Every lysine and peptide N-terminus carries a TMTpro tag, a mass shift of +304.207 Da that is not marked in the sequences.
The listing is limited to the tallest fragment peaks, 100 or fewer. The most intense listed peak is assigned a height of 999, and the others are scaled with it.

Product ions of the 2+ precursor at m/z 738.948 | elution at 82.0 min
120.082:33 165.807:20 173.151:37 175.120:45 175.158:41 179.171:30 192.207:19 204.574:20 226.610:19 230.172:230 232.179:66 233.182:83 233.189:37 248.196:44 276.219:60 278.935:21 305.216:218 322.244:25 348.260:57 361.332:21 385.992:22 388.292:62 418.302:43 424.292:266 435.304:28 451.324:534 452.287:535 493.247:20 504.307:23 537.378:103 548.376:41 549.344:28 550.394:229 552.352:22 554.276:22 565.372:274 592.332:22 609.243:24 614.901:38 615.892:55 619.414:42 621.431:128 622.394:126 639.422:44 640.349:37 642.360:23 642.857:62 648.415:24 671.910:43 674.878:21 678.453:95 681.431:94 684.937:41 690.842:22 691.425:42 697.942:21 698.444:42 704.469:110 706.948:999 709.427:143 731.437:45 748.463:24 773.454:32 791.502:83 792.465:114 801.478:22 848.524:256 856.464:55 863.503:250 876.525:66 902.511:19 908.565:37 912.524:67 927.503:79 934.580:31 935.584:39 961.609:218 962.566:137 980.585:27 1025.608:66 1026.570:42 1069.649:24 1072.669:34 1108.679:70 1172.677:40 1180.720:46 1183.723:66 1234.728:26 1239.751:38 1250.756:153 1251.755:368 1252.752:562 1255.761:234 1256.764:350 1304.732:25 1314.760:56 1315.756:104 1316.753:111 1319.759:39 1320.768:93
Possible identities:
1) FLGSM[Oxidation]AVK | firm
PTMs: oxidation on M5 | Elemental formula: C55[13C]14H115N11[15N]4O17S | Monoisotopic mass: 1475.8667 Da | Explained intensity: 53% | Organism: Mus musculus | Order not fixed by the main ion series: none
What each peak is: p-CH4SO^2+ at 706.948; b1 at 452.287; y1 at 451.324; b2 at 565.372; a1 at 424.292; y6-CH4SO at 848.524; b6-CH4SO at 863.503; y2 at 550.394; y7-CH4SO at 961.609; cleaved tag at 305.216; b4 at 709.427; b7-CH4SO at 962.566; y3 at 621.431; b3 at 622.394; b5-CH4SO at 792.465; y4-CH4SO at 704.469; a2 at 537.378; a4 at 681.431; y5-CH4SO at 791.502; b6 at 927.503; y6 at 912.524; y7 at 1025.608; b5 at 856.464; b7 at 1026.570; Imm-F at 120.082; y7-H2O^2+ at 504.307

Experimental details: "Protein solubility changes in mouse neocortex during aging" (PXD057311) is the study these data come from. Species of origin: Mus musculus. The sample: run type: fraction series; material: neocortex; fraction: basic pH fraction 30. Proteins were digested with trypsin. Mass spectrometer Orbitrap Exploris 480, fragmentation HCD.